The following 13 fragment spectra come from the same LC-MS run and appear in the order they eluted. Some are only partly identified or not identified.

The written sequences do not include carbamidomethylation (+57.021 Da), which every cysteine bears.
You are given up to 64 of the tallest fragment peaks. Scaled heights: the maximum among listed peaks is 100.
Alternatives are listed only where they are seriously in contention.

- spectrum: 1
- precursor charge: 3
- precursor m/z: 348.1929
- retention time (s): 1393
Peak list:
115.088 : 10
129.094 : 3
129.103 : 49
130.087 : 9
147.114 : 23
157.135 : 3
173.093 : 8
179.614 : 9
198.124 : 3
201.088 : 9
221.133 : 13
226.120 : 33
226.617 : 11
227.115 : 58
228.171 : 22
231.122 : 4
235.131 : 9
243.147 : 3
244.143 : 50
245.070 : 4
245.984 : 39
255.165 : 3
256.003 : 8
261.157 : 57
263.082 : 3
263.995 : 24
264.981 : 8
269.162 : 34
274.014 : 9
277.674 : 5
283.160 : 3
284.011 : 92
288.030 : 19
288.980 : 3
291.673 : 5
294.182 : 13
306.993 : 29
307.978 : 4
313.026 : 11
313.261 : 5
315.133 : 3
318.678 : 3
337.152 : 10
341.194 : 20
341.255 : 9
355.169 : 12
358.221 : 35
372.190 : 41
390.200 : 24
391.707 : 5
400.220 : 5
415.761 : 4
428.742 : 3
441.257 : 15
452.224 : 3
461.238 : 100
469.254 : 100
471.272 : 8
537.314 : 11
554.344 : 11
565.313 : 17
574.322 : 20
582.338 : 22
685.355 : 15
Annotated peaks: 469.254 is b4 | 461.238 is y4 | 227.115 is b2-NH3 | 261.157 is y2 | 244.143 is b2 | 129.103 is y1-H2O | 372.190 is y3-H2O | 226.120 is PQ internal | 390.200 is y3 | 147.114 is y1 | 582.338 is b5 | 574.322 is y5 | 341.194 is b3 | 565.313 is b5-NH3 | 441.257 is a4 | 685.355 is y6-NH3 | 226.617 is b4-NH3(2+) | 554.344 is a5 | 130.087 is y1-NH3 | 201.088 is AE internal | 235.131 is b4(2+) | 173.093 is AE-CO internal | 291.673 is b5(2+) | 400.220 is y7(2+) | 231.122 is y4(2+) | 198.124 is PQ-CO internal | 318.678 is b6-NH3(2+) | 243.147 is y2-H2O | 283.160 is b5-NH3(2+) | 452.224 is b4-NH3 | 315.133 is AEN internal
Assignment: SRPQLAENK
Probability correct: 99%
Cleavages seen: 7 of 8; From protein: NBPF family member NBPF3 (NBPF3, Q9H094); Residues whose order the peaks leave open: S1-R2

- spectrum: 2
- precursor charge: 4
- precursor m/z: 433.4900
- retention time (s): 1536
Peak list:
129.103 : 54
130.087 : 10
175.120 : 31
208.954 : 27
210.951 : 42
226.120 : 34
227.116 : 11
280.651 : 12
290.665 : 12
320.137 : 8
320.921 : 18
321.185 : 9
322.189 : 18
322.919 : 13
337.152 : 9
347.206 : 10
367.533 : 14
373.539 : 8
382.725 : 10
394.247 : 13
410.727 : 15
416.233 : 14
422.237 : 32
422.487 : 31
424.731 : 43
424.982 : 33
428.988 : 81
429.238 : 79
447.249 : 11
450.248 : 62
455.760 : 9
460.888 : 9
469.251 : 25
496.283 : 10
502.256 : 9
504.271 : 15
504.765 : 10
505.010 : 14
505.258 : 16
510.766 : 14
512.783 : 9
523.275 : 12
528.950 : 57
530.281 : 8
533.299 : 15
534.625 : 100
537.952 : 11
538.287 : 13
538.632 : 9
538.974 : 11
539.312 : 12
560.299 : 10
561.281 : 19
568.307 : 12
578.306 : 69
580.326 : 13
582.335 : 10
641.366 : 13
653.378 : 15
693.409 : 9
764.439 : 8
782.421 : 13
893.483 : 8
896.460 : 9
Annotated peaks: 534.625 is y13(3+) | 428.988 is parent-NH3(4+) | 429.238 is parent-NH3(4+) isotope | 578.306 is y4 | 450.248 is y3 | 175.120 is y1 | 469.251 is SRPQ internal | 561.281 is y4-NH3 | 322.189 is y2 | 504.271 is b9-NH3(2+) | 410.727 is y6(2+) | 510.766 is y8(2+) | 580.326 is b5-NH3 | 290.665 is b5-NH3(2+) | 447.249 is b8-NH3(2+) | 560.299 is y4-H2O | 382.725 is b7-NH3(2+) | 347.206 is b6-NH3(2+) | 512.783 is b9(2+) | 502.256 is y8-NH3(2+) | 455.760 is b8(2+) | 693.409 is b6-NH3 | 893.483 is b8-NH3 | 764.439 is b7-NH3
Assignment: KSRPQLAENKQQFR selected as M+1
Probability correct: 90%
Cleavages seen: 8 of 13; From protein: NBPF family member NBPF3 (NBPF3, Q9H094); Residues whose order the peaks leave open: S2-L6, A7-E8

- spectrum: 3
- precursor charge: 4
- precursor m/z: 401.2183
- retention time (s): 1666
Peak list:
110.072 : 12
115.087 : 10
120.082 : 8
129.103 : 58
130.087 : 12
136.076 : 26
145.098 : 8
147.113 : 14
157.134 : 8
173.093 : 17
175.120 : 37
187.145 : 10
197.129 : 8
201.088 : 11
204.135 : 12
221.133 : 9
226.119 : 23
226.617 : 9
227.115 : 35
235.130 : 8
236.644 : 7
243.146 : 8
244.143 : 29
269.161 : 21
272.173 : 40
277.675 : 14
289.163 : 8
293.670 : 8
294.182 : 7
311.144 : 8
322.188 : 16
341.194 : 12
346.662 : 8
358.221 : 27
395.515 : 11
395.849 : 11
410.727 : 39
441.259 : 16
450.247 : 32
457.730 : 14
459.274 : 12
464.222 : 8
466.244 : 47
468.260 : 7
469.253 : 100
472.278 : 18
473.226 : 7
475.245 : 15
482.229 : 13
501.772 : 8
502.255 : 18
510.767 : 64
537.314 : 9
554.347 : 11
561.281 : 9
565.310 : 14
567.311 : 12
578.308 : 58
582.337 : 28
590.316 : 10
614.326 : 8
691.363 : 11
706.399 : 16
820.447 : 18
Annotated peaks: 469.253 is b4 | 510.767 is y8(2+) | 578.308 is y4 | 466.244 is y7-H2O(2+) | 410.727 is y6(2+) | 175.120 is y1 | 227.115 is b2-NH3 | 450.247 is y3 | 244.143 is b2 | 582.337 is b5 | 226.119 is PQ internal | 820.447 is y6 | 502.255 is y8-NH3(2+) | 173.093 is AE-CO internal | 706.399 is y5 | 322.188 is y2 | 441.259 is a4 | 475.245 is y7(2+) | 565.310 is b5-NH3 | 341.194 is b3 | 567.311 is y9(2+) | 201.088 is AE internal | 554.347 is a5 | 561.281 is y4-NH3 | 226.617 is b4-NH3(2+) | 120.082 is Imm-F | 235.130 is b4(2+) | 243.146 is NK internal
Assignment: SRPQLAENKQQFR
Probability correct: 99%
Cleavages seen: 11 of 12; From protein: NBPF family member NBPF3 (NBPF3, Q9H094); Residues whose order the peaks leave open: S1-R2

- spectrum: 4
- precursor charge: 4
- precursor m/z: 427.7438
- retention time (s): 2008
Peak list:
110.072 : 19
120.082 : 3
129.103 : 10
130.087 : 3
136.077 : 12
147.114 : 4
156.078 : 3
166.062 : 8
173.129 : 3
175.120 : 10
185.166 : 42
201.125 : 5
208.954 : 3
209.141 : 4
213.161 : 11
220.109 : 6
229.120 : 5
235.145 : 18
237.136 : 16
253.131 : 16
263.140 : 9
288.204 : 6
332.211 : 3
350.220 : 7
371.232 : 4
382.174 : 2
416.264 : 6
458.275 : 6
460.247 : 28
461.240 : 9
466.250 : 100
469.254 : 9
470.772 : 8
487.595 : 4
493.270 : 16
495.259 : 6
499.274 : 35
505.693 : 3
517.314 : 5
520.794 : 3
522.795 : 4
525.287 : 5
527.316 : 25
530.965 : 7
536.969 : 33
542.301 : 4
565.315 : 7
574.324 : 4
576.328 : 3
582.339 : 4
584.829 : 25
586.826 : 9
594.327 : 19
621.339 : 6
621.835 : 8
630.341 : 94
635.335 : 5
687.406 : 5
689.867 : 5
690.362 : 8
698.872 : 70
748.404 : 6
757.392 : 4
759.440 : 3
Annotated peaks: 466.250 is y11(3+) | 630.341 is y10(2+) | 698.872 is y11(2+) | 185.166 is a2 | 499.274 is y12(3+) | 536.969 is y13(3+) | 110.072 is Imm-H | 237.136 is VH internal | 213.161 is b2 | 175.120 is y1 | 586.826 is y9(2+) | 690.362 is y11-NH3(2+) | 621.835 is y10-NH3(2+) | 350.220 is LVH internal | 621.339 is y10-H2O(2+) | 748.404 is y12(2+) | 288.204 is y2 | 458.275 is y7(2+) | 416.264 is y3 | 517.314 is y4 | 689.867 is y11-H2O(2+) | 209.141 is VH-CO internal | 522.795 is y8(2+) | 759.440 is y6
Assignment: VLVHSQERELTQLR
Probability correct: 99%
Cleavages seen: 12 of 13; Residues whose order the peaks leave open: E9-L10

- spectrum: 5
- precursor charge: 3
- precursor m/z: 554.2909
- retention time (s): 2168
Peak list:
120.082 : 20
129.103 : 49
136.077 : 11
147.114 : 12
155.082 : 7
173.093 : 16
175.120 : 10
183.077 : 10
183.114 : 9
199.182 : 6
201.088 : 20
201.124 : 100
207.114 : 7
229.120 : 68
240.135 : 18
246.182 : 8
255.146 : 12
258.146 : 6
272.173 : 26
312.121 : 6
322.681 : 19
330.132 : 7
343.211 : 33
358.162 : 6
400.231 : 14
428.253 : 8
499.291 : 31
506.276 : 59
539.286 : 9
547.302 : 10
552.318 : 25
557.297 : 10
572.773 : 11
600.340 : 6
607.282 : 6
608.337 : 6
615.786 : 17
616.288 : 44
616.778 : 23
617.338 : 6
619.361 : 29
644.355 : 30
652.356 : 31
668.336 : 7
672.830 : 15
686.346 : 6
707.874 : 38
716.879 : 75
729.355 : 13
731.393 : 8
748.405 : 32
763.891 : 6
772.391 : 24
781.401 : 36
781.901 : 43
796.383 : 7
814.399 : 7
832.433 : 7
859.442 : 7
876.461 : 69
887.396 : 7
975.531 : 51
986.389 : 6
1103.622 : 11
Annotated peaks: 201.124 is a2 | 716.879 is y12(2+) | 876.461 is y7 | 229.120 is b2 | 506.276 is y4 | 975.531 is y8 | 781.901 is y13(2+) isotope | 707.874 is y12-H2O(2+) | 781.401 is y13(2+) | 343.211 is y3 | 748.405 is y6 | 652.356 is y11(2+) | 619.361 is y5 | 272.173 is y2 | 552.318 is y9(2+) | 772.391 is y13-H2O(2+) | 201.088 is EA internal | 240.135 is EK-H2O internal | 173.093 is EA-CO internal | 255.146 is y2-NH3 | 1103.622 is y9 | 136.077 is Imm-Y | 183.077 is EA-H2O internal | 175.120 is y1 | 428.253 is AEKV internal | 330.132 is EEA internal | 859.442 is y7-NH3 | 312.121 is EEA-H2O internal | 686.346 is b6 | 358.162 is b3 | 258.146 is EK internal
Assignment: VEEAEKVQELYAPR
Probability correct: 99%
Cleavages seen: 12 of 13; From protein: NBPF family member NBPF3 (NBPF3, Q9H094); Residues whose order the peaks leave open: A4-E5

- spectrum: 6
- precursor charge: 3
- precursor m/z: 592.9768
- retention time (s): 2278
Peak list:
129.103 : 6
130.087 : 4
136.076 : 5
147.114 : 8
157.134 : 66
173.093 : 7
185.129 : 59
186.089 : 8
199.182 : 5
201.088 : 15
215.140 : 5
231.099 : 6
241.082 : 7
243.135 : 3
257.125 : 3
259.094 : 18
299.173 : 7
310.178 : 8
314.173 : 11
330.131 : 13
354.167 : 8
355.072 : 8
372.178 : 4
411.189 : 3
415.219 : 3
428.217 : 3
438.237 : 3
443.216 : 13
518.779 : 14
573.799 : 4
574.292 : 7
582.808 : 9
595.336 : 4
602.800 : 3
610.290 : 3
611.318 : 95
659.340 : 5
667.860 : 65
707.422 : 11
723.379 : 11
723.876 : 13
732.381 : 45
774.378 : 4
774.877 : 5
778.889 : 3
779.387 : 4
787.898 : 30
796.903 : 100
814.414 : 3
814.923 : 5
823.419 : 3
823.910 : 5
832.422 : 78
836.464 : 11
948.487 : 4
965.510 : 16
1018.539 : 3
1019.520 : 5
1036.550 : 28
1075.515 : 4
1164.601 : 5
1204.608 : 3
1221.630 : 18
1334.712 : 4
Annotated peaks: 796.903 is y13(2+) | 611.318 is y10(2+) | 832.422 is y14(2+) | 157.134 is a2 | 667.860 is y11(2+) | 185.129 is b2 | 732.381 is y12(2+) | 787.898 is y13-H2O(2+) | 1036.550 is y8 | 1221.630 is y10 | 259.094 is EE internal | 965.510 is y7 | 201.088 is AE internal | 518.779 is y8(2+) | 443.216 is b4 | 330.131 is AEE internal | 836.464 is y6 | 707.422 is y5 | 314.173 is b3 | 582.808 is y9(2+) | 354.167 is EEL-H2O internal | 147.114 is y1 | 310.178 is y2 | 186.089 is GQ internal | 241.082 is EE-H2O internal | 574.292 is y9-NH3(2+) | 173.093 is AE-CO internal | 299.173 is LGQ internal | 129.103 is y1-H2O | 231.099 is EE-CO internal | 1164.601 is y9 | 823.910 is y14-NH3(2+) | 136.076 is Imm-Y | 659.340 is y11-NH3(2+) | 1019.520 is y8-NH3 | 215.140 is EL-CO internal | 372.178 is EEL internal | 130.087 is y1-NH3 | 573.799 is y9-H2O(2+) | 948.487 is y7-NH3 | 1334.712 is y11 | 415.219 is a4 | 602.800 is y10-NH3(2+) | 823.419 is y14-H2O(2+) | 438.237 is y3 | 1018.539 is y8-H2O | 1204.608 is y10-NH3 | 428.217 is ELGQ internal | 243.135 is EL internal | 257.125 is GQA internal
Assignment: LAEELGQAEELRQYK
Probability correct: 99%
Cleavages seen: 13 of 14; From protein: NBPF family member NBPF3 (NBPF3, Q9H094); Residues whose order the peaks leave open: L11-R12

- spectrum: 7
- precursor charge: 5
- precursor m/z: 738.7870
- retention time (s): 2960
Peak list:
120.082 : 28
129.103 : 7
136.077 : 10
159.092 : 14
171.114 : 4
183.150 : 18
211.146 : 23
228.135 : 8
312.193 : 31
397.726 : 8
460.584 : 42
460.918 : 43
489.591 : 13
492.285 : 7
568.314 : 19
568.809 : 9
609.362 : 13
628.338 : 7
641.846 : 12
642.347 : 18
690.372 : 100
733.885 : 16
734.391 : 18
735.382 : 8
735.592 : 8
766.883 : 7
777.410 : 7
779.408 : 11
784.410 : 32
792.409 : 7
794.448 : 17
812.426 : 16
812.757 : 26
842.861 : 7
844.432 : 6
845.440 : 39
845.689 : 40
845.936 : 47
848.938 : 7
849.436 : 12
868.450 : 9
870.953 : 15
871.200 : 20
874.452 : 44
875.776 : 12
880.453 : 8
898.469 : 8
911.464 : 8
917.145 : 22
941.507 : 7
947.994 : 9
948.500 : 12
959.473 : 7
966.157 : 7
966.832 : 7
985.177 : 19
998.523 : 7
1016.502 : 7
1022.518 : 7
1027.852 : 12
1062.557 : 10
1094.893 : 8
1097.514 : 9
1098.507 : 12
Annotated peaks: 690.372 is y14(2+) | 874.452 is y25(3+) | 460.918 is y14(3+) isotope | 460.584 is y14(3+) | 784.410 is y16(2+) | 312.193 is b3 | 120.082 is Imm-F | 812.757 is y24(3+) isotope | 211.146 is b2 | 917.145 is y26(3+) | 985.177 is y28(3+) | 568.314 is y12(2+) | 642.347 is y13(2+) isotope | 183.150 is a2 | 734.391 is y15(2+) isotope | 794.448 is b8 | 733.885 is y15(2+) | 812.426 is y24(3+) | 159.092 is Imm-W | 609.362 is b6 | 489.591 is y15(3+) | 641.846 is y13(2+) | 948.500 is b17(2+) isotope | 1027.852 is y29(3+) | 849.436 is y17(2+) isotope | 947.994 is b17(2+) | 228.135 is VQ internal | 898.469 is y18(2+) | 735.382 is parent-NH3(5+) | 966.157 is y27(3+) | 777.410 is b8-NH3 | 941.507 is b9 | 848.938 is y17(2+) | 492.285 is b5-H2O
Assignment: PLTPTVQGFQWTLRGPDVETSPFGAPRAASHGVGR
Probability correct: 90%
Cleavages seen: 15 of 34; From protein: NBPF family member NBPF3 (NBPF3, Q9H094); Residues whose order the peaks leave open: P1-L2, P4-V6, T12-D17, G24-R35

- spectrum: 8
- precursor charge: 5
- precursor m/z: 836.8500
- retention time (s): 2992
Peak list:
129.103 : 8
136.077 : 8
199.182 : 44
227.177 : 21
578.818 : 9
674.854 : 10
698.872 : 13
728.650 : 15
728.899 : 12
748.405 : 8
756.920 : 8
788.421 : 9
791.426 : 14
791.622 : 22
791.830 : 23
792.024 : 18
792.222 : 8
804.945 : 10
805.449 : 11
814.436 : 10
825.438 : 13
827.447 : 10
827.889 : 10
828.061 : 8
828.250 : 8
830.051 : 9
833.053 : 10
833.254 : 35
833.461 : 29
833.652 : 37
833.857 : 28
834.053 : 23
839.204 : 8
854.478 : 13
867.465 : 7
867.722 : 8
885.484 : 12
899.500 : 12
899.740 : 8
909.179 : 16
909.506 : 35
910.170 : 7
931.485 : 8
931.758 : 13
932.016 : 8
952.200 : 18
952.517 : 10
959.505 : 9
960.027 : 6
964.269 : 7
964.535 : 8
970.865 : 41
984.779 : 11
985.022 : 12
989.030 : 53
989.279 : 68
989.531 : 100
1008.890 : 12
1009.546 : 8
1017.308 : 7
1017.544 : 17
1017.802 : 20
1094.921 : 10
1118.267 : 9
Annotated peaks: 199.182 is a2 | 909.506 is y22(3+) | 833.254 is parent-H2O(5+) | 833.461 is parent-NH3(5+) | 791.622 is y33(5+) | 227.177 is b2 | 952.200 is y23(3+) | 854.478 is y14(2+) | 698.872 is y11(2+) | 1008.890 is y25(3+) | 805.449 is y13(2+) isotope | 1094.921 is y27(3+) | 804.945 is y13(2+) | 578.818 is b10(2+) | 748.405 is y12(2+) | 1009.546 is b9-H2O | 136.077 is Imm-Y
Assignment: LLTEEKLAEELGQAEELRQ[Deamidated]YKVLVHSQERELTQLR
Probability correct: 20%
Alternative assignments: LLTEEKLAEELGQ[Deamidated]AEELRQYKVLVHSQERELTQLR, 20%; LLTEEKLAEELGQAEELRQYKVLVHSQERELTQLR selected as M+1, 15%

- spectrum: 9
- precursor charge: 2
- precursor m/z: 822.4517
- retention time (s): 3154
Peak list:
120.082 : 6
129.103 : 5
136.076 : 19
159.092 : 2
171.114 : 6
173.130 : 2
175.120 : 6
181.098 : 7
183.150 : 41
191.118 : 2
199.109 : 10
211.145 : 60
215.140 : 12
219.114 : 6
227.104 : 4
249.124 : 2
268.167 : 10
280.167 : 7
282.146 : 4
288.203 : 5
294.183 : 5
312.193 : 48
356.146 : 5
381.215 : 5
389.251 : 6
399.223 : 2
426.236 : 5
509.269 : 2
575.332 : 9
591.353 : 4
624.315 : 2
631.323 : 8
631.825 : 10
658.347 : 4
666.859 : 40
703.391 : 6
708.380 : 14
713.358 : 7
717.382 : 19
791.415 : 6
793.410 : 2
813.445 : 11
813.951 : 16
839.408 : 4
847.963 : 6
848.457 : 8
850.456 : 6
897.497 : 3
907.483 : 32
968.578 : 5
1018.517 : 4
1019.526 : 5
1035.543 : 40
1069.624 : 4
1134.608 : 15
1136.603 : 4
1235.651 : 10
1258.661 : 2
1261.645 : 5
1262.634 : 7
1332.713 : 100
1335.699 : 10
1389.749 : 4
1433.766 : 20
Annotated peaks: 1332.713 is y11 | 211.145 is b2 | 312.193 is b3 | 183.150 is a2 | 666.859 is y11(2+) | 1035.543 is y8 | 907.483 is y7 | 1433.766 is y12 | 717.382 is y12(2+) | 813.951 is parent-H2O(2+) isotope | 1134.608 is y9 | 708.380 is y12-H2O(2+) | 215.140 is LT internal | 813.445 is parent-H2O(2+) | 199.109 is TP internal | 1235.651 is y10 | 575.332 is y4 | 181.098 is TP-H2O internal | 703.391 is y5 | 389.251 is y3 | 175.120 is y1 | 171.114 is TP-CO internal | 850.456 is y6 | 120.082 is Imm-F | 294.183 is b3-H2O | 426.236 is PTVQ internal | 1019.526 is y8-NH3 isotope | 288.203 is y2 | 1018.517 is y8-NH3 | 658.347 is y11-NH3(2+) | 591.353 is b6-H2O | 399.223 is TPTV internal | 509.269 is y8-H2O(2+) | 159.092 is Imm-W
Assignment: PLTPTVQGFQWTLR
Probability correct: 99%
Cleavages seen: 12 of 13; From protein: NBPF family member NBPF3 (NBPF3, Q9H094); Residues whose order the peaks leave open: P1-L2

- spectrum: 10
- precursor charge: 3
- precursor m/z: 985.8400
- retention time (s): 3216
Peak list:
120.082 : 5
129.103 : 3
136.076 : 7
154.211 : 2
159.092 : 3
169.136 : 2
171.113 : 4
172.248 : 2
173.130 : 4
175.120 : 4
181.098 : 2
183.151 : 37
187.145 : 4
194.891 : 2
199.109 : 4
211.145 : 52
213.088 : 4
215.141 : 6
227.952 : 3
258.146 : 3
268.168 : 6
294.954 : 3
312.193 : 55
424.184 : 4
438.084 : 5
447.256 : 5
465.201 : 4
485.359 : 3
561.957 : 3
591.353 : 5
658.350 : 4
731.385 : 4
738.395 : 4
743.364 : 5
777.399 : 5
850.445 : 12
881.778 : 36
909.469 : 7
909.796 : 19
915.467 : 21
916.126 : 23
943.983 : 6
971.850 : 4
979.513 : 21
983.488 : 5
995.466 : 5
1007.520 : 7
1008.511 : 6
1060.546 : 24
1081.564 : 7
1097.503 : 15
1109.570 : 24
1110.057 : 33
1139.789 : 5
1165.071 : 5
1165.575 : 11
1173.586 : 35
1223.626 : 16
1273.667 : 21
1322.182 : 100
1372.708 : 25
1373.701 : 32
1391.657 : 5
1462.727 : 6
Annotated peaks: 1322.182 is y24(2+) | 312.193 is b3 | 211.145 is b2 | 183.151 is a2 | 1173.586 is y21(2+) | 1372.708 is y25(2+) | 1109.570 is y20(2+) | 1060.546 is y10 | 1273.667 is y23(2+) | 979.513 is parent-H2O(3+) | 915.467 is y25(3+) | 850.445 is y16(2+) | 1165.575 is y21-NH3(2+) isotope | 1007.520 is y18(2+) | 215.141 is LT internal | 1165.071 is y21-NH3(2+) | 591.353 is b6-H2O | 743.364 is y14(2+) | 120.082 is Imm-F | 187.145 is LT-CO internal | 213.088 is PD internal | 199.109 is TP internal | 731.385 is y7 | 175.120 is y1 | 171.113 is TP-CO internal | 159.092 is Imm-W | 181.098 is TP-H2O internal
Assignment: PLTPTVQGFQWTLRGPDVETSPFGAPR selected as M+1
Probability correct: 90%
Cleavages seen: 11 of 26; From protein: NBPF family member NBPF3 (NBPF3, Q9H094); Residues whose order the peaks leave open: P1-L2, T5-V6, G8-F9, Q10-W11, T12-L13, R14-D17, V18-T20, S21-P26

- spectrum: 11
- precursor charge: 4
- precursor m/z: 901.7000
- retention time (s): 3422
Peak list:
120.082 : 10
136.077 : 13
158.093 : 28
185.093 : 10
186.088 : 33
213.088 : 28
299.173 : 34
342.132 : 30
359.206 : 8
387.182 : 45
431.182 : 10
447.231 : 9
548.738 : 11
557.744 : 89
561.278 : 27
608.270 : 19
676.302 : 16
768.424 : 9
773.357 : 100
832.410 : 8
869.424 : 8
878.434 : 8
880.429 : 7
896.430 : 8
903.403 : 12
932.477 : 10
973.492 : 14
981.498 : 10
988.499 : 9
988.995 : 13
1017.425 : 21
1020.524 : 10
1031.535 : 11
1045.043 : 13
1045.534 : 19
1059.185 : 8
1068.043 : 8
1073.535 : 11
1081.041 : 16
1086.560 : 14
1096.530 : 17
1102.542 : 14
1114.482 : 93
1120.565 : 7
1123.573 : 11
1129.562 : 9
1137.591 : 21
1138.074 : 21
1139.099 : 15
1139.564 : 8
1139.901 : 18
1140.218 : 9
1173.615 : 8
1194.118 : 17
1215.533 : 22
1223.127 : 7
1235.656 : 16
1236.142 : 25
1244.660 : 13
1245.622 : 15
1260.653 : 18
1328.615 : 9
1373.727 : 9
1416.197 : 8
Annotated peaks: 773.357 is y7 | 1114.482 is y10 | 557.744 is y10(2+) | 387.182 is y7(2+) | 186.088 is QG internal | 342.132 is PDE internal | 158.093 is y1-NH3 | 213.088 is PD internal | 561.278 is y5 | 1236.142 is y22-H2O(2+) | 1215.533 is y11 | 1017.425 is y9 | 608.270 is y11(2+) | 676.302 is y6 | 973.492 is y26(3+) | 548.738 is y10-H2O(2+) | 1073.535 is b19-NH3(2+) | 1123.573 is y20(2+) | 185.093 is PD-CO internal | 1328.615 is y12 | 447.231 is y4
Assignment: EKLQ[Deamidated]EGRDASRSLNQHLQALLTPDEPDNSQGR
Probability correct: 20%
Alternative assignments: EKLQEGRDASRSLN[Deamidated]QHLQALLTPDEPDNSQGR, 20%; EKLQEGRDASRSLNQHLQ[Deamidated]ALLTPDEPDNSQGR, 15%; EKLQEGRDASRSLNQ[Deamidated]HLQALLTPDEPDNSQGR, 15%
Too few site-determining ions to place the modification firmly.

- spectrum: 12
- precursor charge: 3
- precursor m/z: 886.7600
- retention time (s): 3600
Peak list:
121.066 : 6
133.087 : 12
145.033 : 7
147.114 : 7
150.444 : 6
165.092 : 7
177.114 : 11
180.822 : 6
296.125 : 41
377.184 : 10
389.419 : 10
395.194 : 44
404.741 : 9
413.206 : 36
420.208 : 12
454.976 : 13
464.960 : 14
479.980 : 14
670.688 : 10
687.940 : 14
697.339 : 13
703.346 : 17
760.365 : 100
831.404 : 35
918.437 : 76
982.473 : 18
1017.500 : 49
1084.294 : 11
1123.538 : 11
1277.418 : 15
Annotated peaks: 760.365 is y7 | 918.437 is y9 | 1017.500 is y10 | 395.194 is b4-H2O | 296.125 is b3-H2O | 413.206 is b4 | 831.404 is y8 | 703.346 is y6 | 420.208 is y4 | 1123.538 is y23(2+) | 147.114 is y1
Assignment: DPTVPGPTSSATNVSMVVSAGPWSGEK
Probability correct: 90%
Cleavages seen: 8 of 26; From protein: NBPF family member NBPF3 (NBPF3, Q9H094); Residues whose order the peaks leave open: D1-V4, P5-V17, P22-W23, S24-E26

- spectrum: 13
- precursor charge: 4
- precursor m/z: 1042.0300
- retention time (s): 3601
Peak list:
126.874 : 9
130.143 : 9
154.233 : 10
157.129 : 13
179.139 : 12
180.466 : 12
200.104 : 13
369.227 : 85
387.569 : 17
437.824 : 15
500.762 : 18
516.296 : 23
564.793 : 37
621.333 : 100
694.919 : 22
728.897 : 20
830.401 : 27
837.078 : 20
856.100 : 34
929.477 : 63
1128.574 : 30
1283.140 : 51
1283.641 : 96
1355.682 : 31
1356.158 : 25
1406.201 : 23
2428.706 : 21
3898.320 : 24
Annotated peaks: 1283.641 is y21(2+) | 369.227 is y3 | 929.477 is b8 | 856.100 is y21(3+) | 1128.574 is b10 | 516.296 is y4 | 1406.201 is y24(2+) | 200.104 is AQ internal
Assignment: TPFQVEQVAQLLTGSPELQLQFSN[Deamidated]DIYSTYHLFPPR
Probability correct: 25%
Alternative assignments: TPFQVEQVAQLLTGSPELQ[Deamidated]LQFSNDIYSTYHLFPPR, 15%; TPFQVEQVAQLLTGSPELQLQ[Deamidated]FSNDIYSTYHLFPPR, 15%
Too few site-determining ions to place the modification firmly.

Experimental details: Source organism: Homo sapiens. Enzymatic digestion was performed using trypsin. Fragmentation was done with HCD.